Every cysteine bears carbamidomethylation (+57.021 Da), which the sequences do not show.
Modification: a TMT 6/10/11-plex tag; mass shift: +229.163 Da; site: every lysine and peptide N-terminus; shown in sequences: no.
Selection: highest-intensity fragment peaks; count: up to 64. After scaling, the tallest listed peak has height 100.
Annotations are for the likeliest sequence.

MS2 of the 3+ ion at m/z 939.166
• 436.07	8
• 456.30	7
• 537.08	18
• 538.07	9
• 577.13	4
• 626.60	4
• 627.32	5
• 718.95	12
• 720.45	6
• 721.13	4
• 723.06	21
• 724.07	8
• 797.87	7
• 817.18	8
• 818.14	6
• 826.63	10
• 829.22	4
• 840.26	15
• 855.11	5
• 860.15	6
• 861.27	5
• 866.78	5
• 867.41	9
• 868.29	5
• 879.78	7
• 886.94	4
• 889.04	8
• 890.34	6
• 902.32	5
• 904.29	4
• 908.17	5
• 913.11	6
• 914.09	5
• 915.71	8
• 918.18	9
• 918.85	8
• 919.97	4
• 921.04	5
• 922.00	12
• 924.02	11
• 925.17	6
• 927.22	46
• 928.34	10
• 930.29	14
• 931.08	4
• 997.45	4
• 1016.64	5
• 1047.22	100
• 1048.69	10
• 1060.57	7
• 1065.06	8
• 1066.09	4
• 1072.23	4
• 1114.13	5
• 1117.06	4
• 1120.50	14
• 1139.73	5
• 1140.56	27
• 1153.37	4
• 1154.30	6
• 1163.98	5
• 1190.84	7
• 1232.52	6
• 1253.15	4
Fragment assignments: 436.07 -> y3 +TCR | 537.08 -> y4 +T | 723.06 -> y5 +W | 1065.06 -> y8 +ENV | 930.29 -> y16^2 | 456.30 -> b2 +LL | 1153.37 -> b8 | 718.95 -> b11^2 +VLA | 826.63 -> b13^2 +QS | 997.45 -> b16^2 +VEN | 1047.22 -> b17^2 +V | 1140.56 -> b18^2 +W | 918.18 -> y7-H2O | 538.07 -> y4+i | 724.07 -> y5+i | 1066.09 -> y8+i
Best match: LLPFCPPVVLAQSVENVWTTCR, probability 90%
Formula: C125[13C]4H204N31[15N]O34S2; Calculated mass: 2814.4764 Da; Backbone bonds with an ion: 10 of 21; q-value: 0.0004; Source protein: Guanine nucleotide exchange factor subunit RIC1 (Ric1, Q69ZJ7); Residues: 703-724

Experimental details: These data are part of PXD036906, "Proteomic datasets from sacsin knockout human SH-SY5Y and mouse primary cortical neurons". The sample originates from Mus musculus. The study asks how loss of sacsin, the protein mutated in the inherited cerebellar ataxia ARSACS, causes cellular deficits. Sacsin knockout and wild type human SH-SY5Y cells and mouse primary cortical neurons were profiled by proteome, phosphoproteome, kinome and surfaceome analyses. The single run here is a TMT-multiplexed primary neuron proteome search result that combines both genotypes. The sample was digested using trypsin. The technique used to fragment the peptides was CID. Fragment m/z values are accurate only to about 0.5.